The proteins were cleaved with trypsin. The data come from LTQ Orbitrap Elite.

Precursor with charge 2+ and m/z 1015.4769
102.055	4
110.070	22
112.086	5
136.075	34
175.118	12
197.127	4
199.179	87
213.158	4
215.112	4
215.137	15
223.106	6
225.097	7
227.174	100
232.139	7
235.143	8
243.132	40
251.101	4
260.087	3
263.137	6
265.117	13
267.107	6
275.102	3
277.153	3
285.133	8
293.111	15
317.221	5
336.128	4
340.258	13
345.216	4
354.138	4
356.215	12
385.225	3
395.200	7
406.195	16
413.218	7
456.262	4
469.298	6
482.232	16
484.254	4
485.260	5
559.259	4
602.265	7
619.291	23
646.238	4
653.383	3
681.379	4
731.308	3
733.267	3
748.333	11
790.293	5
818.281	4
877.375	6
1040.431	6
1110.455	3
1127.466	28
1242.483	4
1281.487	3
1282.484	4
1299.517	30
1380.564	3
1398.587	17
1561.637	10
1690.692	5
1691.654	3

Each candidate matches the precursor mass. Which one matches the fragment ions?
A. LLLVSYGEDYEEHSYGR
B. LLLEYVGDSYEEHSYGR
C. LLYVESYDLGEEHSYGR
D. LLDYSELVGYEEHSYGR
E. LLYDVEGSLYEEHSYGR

Pick B, LLLEYVGDSYEEHSYGR.

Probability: 0.99
Peaks accounted for:
mz,ion
175.12,y1 +R
232.14,y2 +G
395.20,y3 +Y
482.23,y4 +S
619.29,y5 +H
748.33,y6 +E
877.38,y7 +E
1040.43,y8 +Y
1127.47,y9 +S
1299.52,y11 +GD
1398.59,y12 +V
1561.64,y13 +Y
1690.69,y14 +E
227.17,b2 +LL
340.26,b3 +L
469.30,b4 +E
215.11,y2-NH3
602.27,y5-NH3
731.31,y6-NH3
1282.48,y11-NH3
1380.56,y12-H2O
199.18,a2
215.14,internal LE-CO
223.11,internal SY-CO
225.10,internal HS
235.14,internal YV-CO
243.13,internal LE
251.10,internal SY
260.09,internal GDS
263.14,internal YV
265.12,internal EY-CO
267.11,internal EH
275.10,internal EY-H2O
293.11,internal EY
336.13,internal EHS-H2O
354.14,internal EHS
356.22,internal LLE
406.20,internal LEY
102.06,Imm-E
110.07,Imm-H
112.09,Imm-R-NH3
136.08,Imm-Y